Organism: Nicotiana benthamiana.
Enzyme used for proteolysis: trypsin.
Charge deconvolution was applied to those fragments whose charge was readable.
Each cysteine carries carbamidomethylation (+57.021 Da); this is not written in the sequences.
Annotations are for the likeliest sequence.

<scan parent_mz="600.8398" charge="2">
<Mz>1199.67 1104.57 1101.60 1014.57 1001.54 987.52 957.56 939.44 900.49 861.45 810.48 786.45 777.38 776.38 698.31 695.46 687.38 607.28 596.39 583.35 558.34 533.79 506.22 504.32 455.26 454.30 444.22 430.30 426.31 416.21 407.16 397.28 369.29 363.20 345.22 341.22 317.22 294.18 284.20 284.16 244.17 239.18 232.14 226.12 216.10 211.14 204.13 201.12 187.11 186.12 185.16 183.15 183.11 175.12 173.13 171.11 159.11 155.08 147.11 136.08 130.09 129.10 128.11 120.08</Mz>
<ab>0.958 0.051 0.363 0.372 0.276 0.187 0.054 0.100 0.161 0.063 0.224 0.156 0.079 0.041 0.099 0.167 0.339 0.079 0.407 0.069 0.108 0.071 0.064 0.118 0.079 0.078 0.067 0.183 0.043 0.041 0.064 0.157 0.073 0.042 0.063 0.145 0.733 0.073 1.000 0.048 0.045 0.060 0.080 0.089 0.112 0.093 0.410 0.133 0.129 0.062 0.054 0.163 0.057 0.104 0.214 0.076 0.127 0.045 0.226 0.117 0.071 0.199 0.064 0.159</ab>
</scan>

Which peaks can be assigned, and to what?
120.08 F immonium
129.10 y1-H2O
130.09 y1-NH3
147.11 y1
159.11 a2
187.11 b2
226.12 b3-H2O
407.16 int SGFD
506.22 b5
596.39 y5
695.46 y6
810.48 y7
957.56 y8
1014.57 y9
1101.60 y10

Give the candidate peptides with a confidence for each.
* VSGFDVPRPVK (prob. 99%)